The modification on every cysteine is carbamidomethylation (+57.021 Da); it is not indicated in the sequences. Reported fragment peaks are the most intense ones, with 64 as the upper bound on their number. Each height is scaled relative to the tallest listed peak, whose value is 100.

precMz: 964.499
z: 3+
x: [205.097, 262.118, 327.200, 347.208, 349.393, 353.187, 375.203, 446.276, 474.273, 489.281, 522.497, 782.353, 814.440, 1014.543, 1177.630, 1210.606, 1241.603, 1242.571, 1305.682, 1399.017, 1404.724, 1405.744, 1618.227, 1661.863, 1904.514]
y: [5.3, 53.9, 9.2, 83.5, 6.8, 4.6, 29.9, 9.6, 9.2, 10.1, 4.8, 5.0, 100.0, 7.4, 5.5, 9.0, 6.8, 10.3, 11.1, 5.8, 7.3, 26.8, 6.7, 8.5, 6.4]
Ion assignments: 814.440 is y7; 347.208 is a4; 262.118 is b3; 375.203 is b4; 1305.682 is y11; 489.281 is y4; 446.276 is a5; 327.200 is internal GGIV; 474.273 is b5; 1661.863 is y15; 1014.543 is y9; 1404.724 is y12; 1177.630 is y10; 205.097 is b2
Candidate: FGGIVYSLTEYGSIVQYSIPLDRDAK
P(correct): 90%
Mods: none; Molecular formula: C133H203N31O41; Bonds covered: 11 of 25; Protein match: Uncharacterized protein (NVIE_006230, A0A060HNQ7); Protein's organism: Nitrososphaera viennensis; Precursor neutral mass: 2890.475 Da; Residues whose order the peaks leave open: F1-G2, Y6-Y11, G12-I14, S18-I19, P20-D22, R23-K26

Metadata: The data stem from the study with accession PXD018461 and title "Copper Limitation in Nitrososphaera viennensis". Sample species: Nitrososphaera viennensis EN76. Sample conditions: strain: EN76; material: cells; treatment: copper limitation (TETA chelator); time: 13 days; extract: TRIzol protein extract. Protein digestion was performed with trypsin. For these measurements the instrument was Q Exactive Plus. Fragment peaks have been charge-reduced to 1+ wherever their charge could be determined.